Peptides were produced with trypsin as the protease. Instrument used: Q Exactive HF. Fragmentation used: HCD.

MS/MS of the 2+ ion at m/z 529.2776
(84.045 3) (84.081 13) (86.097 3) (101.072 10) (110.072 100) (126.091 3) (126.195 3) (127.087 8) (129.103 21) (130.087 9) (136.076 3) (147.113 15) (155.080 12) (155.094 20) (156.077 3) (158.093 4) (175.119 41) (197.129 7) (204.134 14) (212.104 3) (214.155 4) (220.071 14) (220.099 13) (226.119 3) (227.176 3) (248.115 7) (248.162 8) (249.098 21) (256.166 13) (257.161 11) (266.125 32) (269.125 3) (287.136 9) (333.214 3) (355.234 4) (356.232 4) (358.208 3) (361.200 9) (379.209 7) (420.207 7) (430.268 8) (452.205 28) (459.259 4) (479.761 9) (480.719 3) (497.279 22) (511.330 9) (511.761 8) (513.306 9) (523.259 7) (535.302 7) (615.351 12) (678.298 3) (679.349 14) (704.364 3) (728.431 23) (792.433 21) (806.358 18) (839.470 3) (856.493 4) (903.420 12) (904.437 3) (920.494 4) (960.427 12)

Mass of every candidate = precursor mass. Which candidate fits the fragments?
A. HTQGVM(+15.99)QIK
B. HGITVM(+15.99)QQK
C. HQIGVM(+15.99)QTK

C, HQIGVM(+15.99)QTK.

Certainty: very high, 99%
Peak assignments: 147.113 [y_1 +K], 248.162 [y_2 +T], 523.259 [y_4 +M(+15.99)Q], 679.349 [y_6 +GV], 792.433 [y_7 +I], 920.494 [y_8 +Q], 266.125 [b_2 +HQ], 379.209 [b_3 +I], 535.302 [b_5 +GV], 129.103 [y_1-H2O], 130.087 [y_1-NH3], 358.208 [y_3-H2O], 459.259 [y_4-CH4SO], 615.351 [y_6-CH4SO], 728.431 [y_7-CH4SO], 856.493 [y_8-CH4SO], 248.115 [b_2-H2O], 249.098 [b_2-NH3], 361.200 [b_3-H2O], 497.279 [p-CH4SO++], 84.045 [Q-NH3 immonium], 84.081 [K-NH3 immonium], 86.097 [L/I immonium], 101.072 [Q immonium], 110.072 [H immonium]